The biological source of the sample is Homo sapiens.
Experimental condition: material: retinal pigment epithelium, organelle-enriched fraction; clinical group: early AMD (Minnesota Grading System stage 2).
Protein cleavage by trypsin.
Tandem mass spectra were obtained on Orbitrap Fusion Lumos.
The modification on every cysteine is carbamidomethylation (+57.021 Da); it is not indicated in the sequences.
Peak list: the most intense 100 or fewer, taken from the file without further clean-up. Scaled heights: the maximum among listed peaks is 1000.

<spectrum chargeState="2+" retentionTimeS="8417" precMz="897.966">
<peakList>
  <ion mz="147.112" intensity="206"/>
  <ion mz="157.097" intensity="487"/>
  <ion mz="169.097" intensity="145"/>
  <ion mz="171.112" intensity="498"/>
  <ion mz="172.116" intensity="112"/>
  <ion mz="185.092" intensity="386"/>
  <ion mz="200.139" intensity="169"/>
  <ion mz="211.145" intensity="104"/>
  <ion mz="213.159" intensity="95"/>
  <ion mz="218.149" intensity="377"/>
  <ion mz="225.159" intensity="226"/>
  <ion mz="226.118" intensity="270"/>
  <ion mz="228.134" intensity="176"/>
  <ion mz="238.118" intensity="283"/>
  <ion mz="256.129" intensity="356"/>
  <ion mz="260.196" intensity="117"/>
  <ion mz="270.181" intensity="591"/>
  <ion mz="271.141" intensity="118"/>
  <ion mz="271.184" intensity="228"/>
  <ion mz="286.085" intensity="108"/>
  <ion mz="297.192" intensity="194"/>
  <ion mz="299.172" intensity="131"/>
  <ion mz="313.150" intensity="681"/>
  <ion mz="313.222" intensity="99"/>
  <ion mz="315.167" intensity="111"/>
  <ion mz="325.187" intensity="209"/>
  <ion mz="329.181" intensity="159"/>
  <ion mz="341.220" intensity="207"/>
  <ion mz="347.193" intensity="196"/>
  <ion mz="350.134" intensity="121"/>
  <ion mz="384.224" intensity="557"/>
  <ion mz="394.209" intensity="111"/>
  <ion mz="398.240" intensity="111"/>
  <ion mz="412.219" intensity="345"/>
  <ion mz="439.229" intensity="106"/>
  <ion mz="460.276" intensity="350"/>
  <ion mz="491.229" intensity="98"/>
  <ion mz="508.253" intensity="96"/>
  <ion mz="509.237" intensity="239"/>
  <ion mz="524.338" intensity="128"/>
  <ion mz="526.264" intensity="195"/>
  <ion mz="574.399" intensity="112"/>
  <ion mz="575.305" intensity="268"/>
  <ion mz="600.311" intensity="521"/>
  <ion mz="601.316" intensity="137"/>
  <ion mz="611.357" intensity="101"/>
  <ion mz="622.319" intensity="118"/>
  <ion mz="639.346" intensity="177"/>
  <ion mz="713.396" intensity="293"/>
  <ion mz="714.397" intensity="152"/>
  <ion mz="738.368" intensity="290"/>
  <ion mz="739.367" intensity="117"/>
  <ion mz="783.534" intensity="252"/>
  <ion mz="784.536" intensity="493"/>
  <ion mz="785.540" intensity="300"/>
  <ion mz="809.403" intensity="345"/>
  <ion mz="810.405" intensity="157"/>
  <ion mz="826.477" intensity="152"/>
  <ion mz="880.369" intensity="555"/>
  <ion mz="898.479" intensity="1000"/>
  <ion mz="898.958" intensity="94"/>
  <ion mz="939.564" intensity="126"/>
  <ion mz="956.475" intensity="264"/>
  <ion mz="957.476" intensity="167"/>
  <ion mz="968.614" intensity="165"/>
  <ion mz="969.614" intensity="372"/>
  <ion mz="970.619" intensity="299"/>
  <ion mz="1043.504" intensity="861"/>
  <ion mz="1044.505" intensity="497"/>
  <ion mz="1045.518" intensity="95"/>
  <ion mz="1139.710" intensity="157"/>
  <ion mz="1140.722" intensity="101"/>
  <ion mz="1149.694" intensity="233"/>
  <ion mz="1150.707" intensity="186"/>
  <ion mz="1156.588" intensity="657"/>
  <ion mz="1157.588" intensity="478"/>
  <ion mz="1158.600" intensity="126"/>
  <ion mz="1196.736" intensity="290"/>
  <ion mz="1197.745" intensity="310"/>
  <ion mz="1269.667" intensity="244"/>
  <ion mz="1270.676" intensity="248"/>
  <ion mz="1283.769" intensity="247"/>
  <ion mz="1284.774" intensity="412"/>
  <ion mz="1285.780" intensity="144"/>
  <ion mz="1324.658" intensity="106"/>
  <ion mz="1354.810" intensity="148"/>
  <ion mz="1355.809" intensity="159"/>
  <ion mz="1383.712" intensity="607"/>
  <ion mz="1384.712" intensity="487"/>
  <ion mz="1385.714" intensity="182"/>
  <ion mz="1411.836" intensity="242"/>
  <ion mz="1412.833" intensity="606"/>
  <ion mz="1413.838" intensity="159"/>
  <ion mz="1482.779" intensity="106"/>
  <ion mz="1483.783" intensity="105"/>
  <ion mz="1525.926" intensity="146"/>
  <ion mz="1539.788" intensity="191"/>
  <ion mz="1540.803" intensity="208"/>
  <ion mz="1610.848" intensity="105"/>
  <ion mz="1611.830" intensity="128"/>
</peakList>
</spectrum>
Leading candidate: SPAGVNLLSFAYDLEAK
Probability correct: 0.99
Elemental formula: C82H127N19O26; Calculated mass: 1793.9200 Da; From protein: Prominin-1 (PROM1, O43490); Organism: Homo sapiens; Order not shown by the fragments: S1-P2
Identified fragments: 147.112 y(1), 157.097 a(2), 169.097 int. PA, 185.092 b(2), 200.139 y(2)-H2O, 218.149 y(2), 226.118 int. PAG, 228.134 a(3), 238.118 b(3)-H2O, 256.129 b(3), 271.141 int. GVN, 313.150 b(4), 325.187 int. PAGV, 329.181 y(3)-H2O, 341.220 int. NLL, 347.193 y(3), 350.134 int. AYD, 384.224 a(5), 394.209 b(5)-H2O, 412.219 b(5), 439.229 int. PAGVN, 460.276 y(4), 508.253 b(6)-H2O, 509.237 b(6)-NH3, 526.264 b(6), 575.305 y(5), 622.319 b(7)-NH3, 639.346 b(7), 738.368 y(6), 739.367 y(6) iso1, 809.403 y(7), 810.405 y(7) iso1, 956.475 y(8), 957.476 y(8) iso1, 1043.504 y(9), 1044.505 y(9) iso1, 1156.588 y(10), 1157.588 y(10) iso1, 1158.600 y(10) iso2, 1269.667 y(11), 1270.676 y(11) iso1, 1383.712 y(12), 1384.712 y(12) iso1, 1385.714 y(12) iso2, 1482.779 y(13), 1483.783 y(13) iso1, 1539.788 y(14), 1540.803 y(14) iso1, 1610.848 y(15)